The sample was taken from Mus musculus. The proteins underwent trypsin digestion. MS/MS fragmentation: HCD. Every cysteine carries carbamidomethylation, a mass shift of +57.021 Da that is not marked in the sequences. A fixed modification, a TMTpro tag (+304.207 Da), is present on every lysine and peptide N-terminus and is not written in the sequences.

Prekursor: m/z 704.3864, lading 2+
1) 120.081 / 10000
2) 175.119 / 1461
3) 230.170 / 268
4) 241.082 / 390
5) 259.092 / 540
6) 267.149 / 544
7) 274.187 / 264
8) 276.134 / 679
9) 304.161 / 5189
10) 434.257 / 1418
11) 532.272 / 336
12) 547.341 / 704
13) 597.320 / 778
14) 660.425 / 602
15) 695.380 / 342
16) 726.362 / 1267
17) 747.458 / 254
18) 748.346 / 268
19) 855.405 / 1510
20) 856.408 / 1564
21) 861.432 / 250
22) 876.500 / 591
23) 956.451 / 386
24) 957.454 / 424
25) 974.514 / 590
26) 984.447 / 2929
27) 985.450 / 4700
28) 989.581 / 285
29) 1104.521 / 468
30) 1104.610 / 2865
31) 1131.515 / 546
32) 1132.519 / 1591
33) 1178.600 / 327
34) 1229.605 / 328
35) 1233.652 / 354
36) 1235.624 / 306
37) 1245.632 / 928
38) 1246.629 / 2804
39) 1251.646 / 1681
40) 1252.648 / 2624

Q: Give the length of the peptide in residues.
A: Residue count: 9.

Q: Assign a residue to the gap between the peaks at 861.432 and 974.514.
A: Difference 113.082, in line with leucine or isoleucine (L/I) (residue mass 113.084).

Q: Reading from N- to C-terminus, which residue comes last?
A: That is arginine (R).

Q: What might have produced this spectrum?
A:
  ELISELDER (confident)

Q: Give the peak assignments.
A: {"y1": 175.119, "y2": 304.161, "b1": 434.257, "y4": 532.272, "b2": 547.341, "b3": 660.425, "parent-H2O 2+": 695.380, "b4": 747.458, "y6": 748.346, "y7": 861.432, "b5": 876.500, "y8": 974.514, "b6": 989.581, "b7": 1104.610, "b8": 1233.652}

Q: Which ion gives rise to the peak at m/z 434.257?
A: m/z 434.257, ion b1, the first residue (E), charge 1+.

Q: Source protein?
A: Serine protease inhibitor A3K (Serpina3k, P07759), residues 193 to 201.

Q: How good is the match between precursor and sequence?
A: Using the theoretical m/z of 704.3862, one obtains an error of +0.3 ppm.